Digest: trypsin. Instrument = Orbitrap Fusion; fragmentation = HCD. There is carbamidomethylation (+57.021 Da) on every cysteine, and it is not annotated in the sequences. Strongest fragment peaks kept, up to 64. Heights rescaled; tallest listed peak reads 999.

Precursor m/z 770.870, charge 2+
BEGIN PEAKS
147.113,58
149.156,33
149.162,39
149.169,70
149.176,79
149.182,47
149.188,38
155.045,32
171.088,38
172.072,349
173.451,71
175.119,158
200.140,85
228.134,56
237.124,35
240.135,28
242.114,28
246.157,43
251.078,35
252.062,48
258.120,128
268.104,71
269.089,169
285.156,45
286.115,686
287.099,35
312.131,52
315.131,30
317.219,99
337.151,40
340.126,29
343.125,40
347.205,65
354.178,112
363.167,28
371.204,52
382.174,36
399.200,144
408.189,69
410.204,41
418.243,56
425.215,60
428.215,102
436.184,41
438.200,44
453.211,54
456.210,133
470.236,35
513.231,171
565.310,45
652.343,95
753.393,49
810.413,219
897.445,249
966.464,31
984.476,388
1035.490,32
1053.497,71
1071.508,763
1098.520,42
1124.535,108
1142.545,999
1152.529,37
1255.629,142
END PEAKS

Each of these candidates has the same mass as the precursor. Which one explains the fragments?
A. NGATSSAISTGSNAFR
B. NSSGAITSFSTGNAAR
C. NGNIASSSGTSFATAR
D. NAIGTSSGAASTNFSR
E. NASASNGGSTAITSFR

C, sequence NGNIASSSGTSFATAR. How many b and y ions does each candidate match? 2 for A, 3 for B, 17 for C, 1 for D and 1 for E.

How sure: firm
Peak labels: 155.05 (b2-NH3); 172.07 (b2); 175.12 (y1); 200.14 (int. NI-CO); 228.13 (int. NI); 246.16 (y2); 258.12 (a3); 268.10 (b3-H2O); 269.09 (b3-NH3); 285.16 (int. GNI); 286.12 (b3); 347.21 (y3); 371.20 (a4); 382.17 (b4-NH3); 399.20 (b4); 418.24 (y4); 453.21 (b5-NH3); 470.24 (b5); 565.31 (y5); 652.34 (y6); 753.39 (y7); 810.41 (y8); 897.45 (y9); 966.46 (y10-H2O); 984.48 (y10); 1053.50 (y11-H2O); 1071.51 (y11); 1124.54 (y12-H2O); 1142.55 (y12); 1255.63 (y13)